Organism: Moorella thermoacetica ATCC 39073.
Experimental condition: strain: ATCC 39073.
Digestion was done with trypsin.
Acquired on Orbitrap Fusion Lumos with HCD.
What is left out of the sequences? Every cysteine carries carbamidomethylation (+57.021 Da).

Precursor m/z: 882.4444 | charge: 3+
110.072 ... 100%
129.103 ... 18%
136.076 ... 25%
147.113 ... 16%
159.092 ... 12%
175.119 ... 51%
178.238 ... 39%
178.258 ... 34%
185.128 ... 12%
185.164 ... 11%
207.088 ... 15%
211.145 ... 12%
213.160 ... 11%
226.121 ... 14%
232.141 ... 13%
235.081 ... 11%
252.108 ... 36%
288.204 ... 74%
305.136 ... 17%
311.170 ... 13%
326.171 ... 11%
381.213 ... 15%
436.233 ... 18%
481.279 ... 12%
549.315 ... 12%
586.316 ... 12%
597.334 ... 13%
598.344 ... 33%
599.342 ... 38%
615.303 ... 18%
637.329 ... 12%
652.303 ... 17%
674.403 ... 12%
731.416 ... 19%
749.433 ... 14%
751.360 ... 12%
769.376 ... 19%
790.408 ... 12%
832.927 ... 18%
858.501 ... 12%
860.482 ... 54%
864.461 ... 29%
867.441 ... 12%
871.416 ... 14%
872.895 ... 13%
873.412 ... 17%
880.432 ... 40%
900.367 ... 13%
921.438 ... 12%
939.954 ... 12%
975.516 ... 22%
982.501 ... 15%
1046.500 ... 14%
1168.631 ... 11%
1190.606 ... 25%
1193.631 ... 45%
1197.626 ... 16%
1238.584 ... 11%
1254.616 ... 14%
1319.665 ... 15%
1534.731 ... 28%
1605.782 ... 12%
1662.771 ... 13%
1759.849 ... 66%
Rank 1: HNAILSLHPGAGGTESQDWAAMLLR
Assignment confidence: confident
Alternative assignments: none close
PTMs: none; Elemental formula: C115H181N35O35S; Theoretical neutral mass: 2644.3180 Da; Mass error: -2.5 ppm; Measured neutral mass: 2644.311 Da; Residues whose order the peaks leave open: A3-I4, S6-L7, G13-T14, S16-Q17, A20-L23
Ions assigned: {"110.072": "Imm-H", "159.092": "Imm-W", "175.119": "y1", "185.128": "int(AI)", "226.121": "int(PGA)", "235.081": "b2-NH3", "252.108": "b2", "288.204": "y2", "305.136": "b3-H2O", "436.233": "b4", "549.315": "b5", "674.403": "y6", "731.416": "b7-H2O", "749.433": "b7", "860.482": "y7", "871.416": "y17-H2O++", "880.432": "y17++", "939.954": "y18-H2O++", "975.516": "y8", "1168.631": "b12", "1190.606": "y10", "1197.626": "y23++", "1254.616": "y24++", "1319.665": "y11", "1534.731": "y14", "1605.782": "y15", "1662.771": "y16", "1759.849": "y17"}